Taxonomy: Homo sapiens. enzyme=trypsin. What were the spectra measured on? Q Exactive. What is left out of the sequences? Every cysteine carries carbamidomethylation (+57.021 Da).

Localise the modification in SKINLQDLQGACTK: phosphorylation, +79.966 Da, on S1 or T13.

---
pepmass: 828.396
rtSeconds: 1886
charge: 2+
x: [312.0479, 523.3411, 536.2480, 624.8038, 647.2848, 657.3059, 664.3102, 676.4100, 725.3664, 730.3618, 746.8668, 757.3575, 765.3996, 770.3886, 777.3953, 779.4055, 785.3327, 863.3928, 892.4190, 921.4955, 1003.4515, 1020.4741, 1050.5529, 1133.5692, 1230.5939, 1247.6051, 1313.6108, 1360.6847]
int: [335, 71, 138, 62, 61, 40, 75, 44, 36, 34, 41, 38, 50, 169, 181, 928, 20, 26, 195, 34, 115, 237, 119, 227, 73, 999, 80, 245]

Compatible with y9 at 1020.4741, y11 at 1247.6051 and y12 at 1360.6847: S1. Not compatible: T13. The site is S1, and the peptide is written S(ph)KINLQDLQGACTK.

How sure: 99%
Labelled peaks: {"1247.6051": "y11", "779.4055": "precursor-H3PO4^2", "1360.6847": "y12", "1020.4741": "y9", "1133.5692": "y10", "892.4190": "y8", "777.3953": "y7", "536.2480": "y5", "1003.4515": "y9-NH3", "664.3102": "y6", "1230.5939": "b11-H2O", "624.8038": "b11^2", "647.2848": "y6-NH3"}